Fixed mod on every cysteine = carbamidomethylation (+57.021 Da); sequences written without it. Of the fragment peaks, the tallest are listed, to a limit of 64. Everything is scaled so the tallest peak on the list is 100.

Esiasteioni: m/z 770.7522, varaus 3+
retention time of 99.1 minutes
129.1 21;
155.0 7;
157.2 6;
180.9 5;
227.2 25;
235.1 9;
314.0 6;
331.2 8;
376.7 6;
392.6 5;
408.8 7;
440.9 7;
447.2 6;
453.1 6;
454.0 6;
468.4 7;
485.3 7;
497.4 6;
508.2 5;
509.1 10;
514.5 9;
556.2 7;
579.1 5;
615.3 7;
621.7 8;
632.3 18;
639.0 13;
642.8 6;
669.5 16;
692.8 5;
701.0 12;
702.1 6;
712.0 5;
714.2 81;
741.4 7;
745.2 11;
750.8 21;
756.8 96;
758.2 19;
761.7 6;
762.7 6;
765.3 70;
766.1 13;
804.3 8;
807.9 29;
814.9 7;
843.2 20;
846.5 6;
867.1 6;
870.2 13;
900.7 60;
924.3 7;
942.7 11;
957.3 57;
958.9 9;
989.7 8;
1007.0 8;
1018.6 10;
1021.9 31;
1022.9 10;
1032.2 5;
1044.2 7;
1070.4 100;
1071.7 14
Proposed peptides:
- (carb)-KPEIDATLVAESIAQQLERR: 40%
Annotated peaks: 331.2 [y2 +RR] | 615.3 [y10^2+] | 756.8 [y13^2+ +LVA] | 807.9 [y14^2+ +T] | 843.2 [y15^2+ +A] | 957.3 [y17^2+ +ID] | 1021.9 [y18^2+ +E] | 1070.4 [y19^2+ +P] | 714.2 [y19^3+] | 741.4 [b14^2+] | 157.2 [y1-18] | 900.7 [y16^2+ or y7]

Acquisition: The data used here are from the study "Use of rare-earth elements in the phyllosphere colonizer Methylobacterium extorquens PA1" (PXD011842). Species: Methylorubrum extorquens PA1. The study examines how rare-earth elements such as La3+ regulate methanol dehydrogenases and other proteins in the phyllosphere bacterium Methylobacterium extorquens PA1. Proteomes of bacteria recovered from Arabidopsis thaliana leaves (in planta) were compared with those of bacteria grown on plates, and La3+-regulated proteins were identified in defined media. Conditions of this sample: strain: PA1; material: bacterial cells. The protease here was trypsin. The fragmentation method was HCD, and the measurements were made on Orbitrap Fusion. Fragments were measured at unit resolution, so match them within 0.5 m/z.